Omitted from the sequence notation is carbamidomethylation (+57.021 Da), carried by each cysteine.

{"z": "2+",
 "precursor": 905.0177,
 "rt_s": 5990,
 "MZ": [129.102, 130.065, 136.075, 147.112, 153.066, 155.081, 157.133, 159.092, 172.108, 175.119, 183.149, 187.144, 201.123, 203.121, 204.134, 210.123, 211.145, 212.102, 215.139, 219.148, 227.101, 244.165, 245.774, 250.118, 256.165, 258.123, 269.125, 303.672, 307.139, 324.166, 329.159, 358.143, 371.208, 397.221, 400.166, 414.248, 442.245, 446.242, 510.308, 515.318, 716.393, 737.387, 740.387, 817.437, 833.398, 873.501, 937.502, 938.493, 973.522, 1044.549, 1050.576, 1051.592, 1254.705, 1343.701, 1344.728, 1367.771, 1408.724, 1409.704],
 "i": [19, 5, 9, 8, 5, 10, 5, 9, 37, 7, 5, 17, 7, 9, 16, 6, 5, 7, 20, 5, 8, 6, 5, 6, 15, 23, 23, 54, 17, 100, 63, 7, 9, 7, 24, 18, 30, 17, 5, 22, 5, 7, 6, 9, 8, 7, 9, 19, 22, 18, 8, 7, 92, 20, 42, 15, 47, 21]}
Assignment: WAAILPLAGVTSNPSIAK (almost certain)
Calculated monoisotopic mass: 1808.0196 Da | Precursor error: +0.7 ppm | Intensity explained: 36% | Protein's organism: Streptococcus mutans | Observed mass: 1808.021 Da
Ions assigned: 147.112 (y1), 515.318 (y5), 716.393 (y7), 817.437 (y8), 973.522 (y10), 1044.549 (y11), 1254.705 (y13), 1367.771 (y14), 258.123 (b2), 329.159 (b3), 442.245 (b4), 129.102 (y1-H2O), 201.123 (y2-NH3), 414.248 (a4), 256.165 (internal AAI), 159.092 (imm(W))
Another precursor seems to contribute: GGPGMPEMLSLSSM(ox)IVGK, 2+, precursor 903.94. Ions: 204.134 (y2), 212.102 (b3), 269.125 (b4), 400.166 (b5), 737.387 (y7), 937.502 (y9), 1050.576 (y10)

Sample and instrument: Sample source (organism): Streptococcus mutans serotype C. Conditions of this sample: material: cytoplasmic membrane; medium: Terleckyj defined medium; genotype: wild type. Digestion protease: trypsin. Measurements were performed with Q Exactive HF as the instrument.